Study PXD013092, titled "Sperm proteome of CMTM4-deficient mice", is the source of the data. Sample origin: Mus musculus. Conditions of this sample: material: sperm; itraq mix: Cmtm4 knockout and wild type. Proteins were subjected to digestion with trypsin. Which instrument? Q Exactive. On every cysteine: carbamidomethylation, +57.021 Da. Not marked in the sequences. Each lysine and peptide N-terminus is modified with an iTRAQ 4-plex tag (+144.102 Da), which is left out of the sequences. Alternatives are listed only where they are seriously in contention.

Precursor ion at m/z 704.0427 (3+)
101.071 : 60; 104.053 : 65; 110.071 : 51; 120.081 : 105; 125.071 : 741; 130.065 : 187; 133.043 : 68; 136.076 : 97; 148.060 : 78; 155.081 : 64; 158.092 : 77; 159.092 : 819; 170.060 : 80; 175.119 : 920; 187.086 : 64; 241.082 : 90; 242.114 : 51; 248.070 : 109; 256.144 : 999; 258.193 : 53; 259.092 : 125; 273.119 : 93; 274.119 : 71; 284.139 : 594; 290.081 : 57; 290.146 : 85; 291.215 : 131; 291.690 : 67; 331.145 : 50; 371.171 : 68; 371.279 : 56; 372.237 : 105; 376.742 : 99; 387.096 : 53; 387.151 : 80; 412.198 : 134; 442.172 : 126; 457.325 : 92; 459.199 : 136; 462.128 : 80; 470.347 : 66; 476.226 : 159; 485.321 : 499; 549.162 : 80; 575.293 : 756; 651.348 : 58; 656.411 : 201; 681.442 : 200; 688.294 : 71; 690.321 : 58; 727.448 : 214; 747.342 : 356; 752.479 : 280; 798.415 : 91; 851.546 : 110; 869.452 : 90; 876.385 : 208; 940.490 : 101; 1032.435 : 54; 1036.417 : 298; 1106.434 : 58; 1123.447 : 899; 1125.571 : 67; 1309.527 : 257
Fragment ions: 148.060 [y1]; 688.294 [y5]; 372.237 [b3]; 485.321 [b4]; 681.442 [b6]; 752.479 [b7]; 851.546 [b8]; 259.092 [y2-H2O]; 387.151 [y3-H2O]; 457.325 [a4]; 101.071 [imm. Q]; 133.043 [imm. C(cam)]; 159.092 [imm. W]
Peptide call: GIGLPVAVQCVALPWQEE [fairly confident, 90%]
Mods: only the fixed ones
Elemental formula: C93[13C]3H152N23[15N]O27S
Theoretical neutral mass: 2109.1050 Da
Explained intensity: 21%
Neutral mass: 2109.106 Da
Order not fixed by the main ion series: G1-G3, P5-V6, Q9-L13, P14-E17